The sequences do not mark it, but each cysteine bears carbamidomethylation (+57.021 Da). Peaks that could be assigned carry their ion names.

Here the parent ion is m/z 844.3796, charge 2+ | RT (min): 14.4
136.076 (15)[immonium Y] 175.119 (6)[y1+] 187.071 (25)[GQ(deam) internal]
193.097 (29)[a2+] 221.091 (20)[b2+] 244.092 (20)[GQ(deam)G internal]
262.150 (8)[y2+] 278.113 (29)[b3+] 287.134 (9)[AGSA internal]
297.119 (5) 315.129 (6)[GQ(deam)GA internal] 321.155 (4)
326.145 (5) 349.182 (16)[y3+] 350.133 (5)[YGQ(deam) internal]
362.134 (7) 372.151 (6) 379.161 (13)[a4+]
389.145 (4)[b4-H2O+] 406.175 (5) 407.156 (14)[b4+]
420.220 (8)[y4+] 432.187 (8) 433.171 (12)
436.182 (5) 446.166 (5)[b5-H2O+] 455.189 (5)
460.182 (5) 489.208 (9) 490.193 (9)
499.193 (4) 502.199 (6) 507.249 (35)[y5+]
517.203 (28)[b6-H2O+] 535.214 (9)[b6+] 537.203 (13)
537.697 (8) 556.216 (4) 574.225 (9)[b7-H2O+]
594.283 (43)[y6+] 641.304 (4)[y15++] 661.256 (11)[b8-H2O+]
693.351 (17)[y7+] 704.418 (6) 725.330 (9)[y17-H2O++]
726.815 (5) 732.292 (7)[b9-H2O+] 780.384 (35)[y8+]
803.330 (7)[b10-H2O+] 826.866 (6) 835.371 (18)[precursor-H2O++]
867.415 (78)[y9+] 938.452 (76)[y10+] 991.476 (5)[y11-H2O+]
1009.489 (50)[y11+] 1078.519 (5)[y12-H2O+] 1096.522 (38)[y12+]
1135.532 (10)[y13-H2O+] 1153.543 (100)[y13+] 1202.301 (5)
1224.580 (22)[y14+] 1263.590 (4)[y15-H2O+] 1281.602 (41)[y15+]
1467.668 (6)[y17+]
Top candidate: GYGQ(deam)GAGSAASSVSSASSR
Match probability: 0.99
Calculated mass: 1686.7445 Da
Mass error: +0.1 ppm
Matched intensity: 86%
Cleavages seen: 17 of 18
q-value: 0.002
Precursor neutral mass: 1686.745 Da
Stretches of unproven order: G1-Y2

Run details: Sample details: material: biological traces on historical clothing; extract: SDS-PAGE single band, trypsin digest. For digestion, trypsin was used. Spectrometer: Orbitrap Astral.